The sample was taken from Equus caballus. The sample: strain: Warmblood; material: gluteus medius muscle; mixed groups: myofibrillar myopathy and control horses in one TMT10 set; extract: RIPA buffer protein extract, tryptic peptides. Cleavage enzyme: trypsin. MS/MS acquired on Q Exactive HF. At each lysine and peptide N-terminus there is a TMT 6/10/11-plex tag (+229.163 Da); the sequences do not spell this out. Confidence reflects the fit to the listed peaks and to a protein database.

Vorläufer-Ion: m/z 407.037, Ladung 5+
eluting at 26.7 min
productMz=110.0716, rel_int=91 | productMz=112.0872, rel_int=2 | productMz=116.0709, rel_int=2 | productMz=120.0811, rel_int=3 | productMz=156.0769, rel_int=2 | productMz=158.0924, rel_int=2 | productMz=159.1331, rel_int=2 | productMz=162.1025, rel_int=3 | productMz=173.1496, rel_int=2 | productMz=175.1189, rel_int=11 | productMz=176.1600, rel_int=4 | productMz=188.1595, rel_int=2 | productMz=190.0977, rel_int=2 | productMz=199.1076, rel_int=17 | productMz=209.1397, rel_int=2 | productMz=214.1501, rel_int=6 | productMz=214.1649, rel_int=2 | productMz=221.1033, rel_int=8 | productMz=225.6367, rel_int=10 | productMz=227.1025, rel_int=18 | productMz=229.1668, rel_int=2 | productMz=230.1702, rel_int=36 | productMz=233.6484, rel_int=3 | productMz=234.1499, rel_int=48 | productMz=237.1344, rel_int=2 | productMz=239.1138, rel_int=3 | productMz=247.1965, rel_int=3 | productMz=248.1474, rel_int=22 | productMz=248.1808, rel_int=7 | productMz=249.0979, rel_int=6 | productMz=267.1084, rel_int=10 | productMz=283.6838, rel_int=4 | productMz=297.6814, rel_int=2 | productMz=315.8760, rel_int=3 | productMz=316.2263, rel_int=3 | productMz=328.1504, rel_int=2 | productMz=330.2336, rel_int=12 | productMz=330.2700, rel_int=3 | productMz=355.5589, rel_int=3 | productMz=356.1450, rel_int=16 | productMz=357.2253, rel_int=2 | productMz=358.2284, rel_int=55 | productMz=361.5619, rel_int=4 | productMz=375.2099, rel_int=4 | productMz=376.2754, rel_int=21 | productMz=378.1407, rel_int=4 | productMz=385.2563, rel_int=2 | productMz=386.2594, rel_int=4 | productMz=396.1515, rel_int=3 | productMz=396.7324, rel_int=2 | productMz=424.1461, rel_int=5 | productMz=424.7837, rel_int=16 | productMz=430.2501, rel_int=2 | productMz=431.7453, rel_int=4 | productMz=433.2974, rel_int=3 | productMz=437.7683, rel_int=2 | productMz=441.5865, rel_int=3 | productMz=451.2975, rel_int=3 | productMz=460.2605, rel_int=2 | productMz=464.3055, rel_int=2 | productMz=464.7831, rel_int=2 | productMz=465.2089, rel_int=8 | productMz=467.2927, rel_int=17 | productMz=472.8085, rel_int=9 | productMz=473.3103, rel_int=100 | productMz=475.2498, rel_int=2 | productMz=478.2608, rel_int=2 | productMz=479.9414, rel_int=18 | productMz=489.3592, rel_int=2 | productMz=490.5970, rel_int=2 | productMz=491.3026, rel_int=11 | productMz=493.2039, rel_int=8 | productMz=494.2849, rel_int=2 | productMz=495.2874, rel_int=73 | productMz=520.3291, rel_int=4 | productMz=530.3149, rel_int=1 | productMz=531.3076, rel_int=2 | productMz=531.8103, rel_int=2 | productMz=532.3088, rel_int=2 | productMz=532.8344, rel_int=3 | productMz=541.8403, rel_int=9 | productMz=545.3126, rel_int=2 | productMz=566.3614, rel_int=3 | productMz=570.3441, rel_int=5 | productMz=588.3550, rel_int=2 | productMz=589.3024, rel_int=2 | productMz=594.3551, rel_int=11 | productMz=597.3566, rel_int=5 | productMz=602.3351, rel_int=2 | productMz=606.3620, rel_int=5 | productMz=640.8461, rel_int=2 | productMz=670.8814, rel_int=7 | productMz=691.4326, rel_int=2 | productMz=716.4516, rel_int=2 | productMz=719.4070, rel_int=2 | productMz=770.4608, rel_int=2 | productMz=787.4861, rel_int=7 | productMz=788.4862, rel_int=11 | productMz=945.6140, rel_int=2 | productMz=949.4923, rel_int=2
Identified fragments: 473.3103 y4^2+ | 110.0716 Imm-H | 495.2874 b2 | 358.2284 b1 | 230.1702 whole tag | 248.1474 b2^2+ | 376.2754 y1 | 479.9414 y8^3+ | 227.1025 internal PE | 467.2927 a2 | 199.1076 internal PE-28 | 356.1450 internal PEE | 424.7837 y3^2+ | 330.2336 a1 | 491.3026 y2 | 594.3551 b3 | 267.1084 internal EH | 541.8403 y5^2+ | 493.2039 internal PEEH | 670.8814 y7^2+ | 249.0979 internal EH-18 | 570.3441 internal PKD | 597.3566 y6-18^2+ | 606.3620 y6^2+ | 361.5619 y5^3+ | 378.1407 internal EEH-18 | 566.3614 a3 | 396.1515 internal EEH | 315.8760 y4^3+ | 532.8344 y5-18^2+ | 239.1138 internal EH-28 | 297.6814 b3^2+ | 945.6140 y4 | 478.2608 b2-17 | 719.4070 y8^2+ | 949.4923 b6 | 237.1344 internal HV | 464.3055 y4-18^2+ | 209.1397 internal HV-28 | 475.2498 b6^2+
Rank 1: QHVPEEHPKDK, probability 0.99
PTMs: only the fixed ones | Monoisotopic mass: 2030.1518 Da | Intensity explained: 72% | Protein's organism: Equus caballus | Neutral mass: 2030.149 Da | Stretches of unproven order: none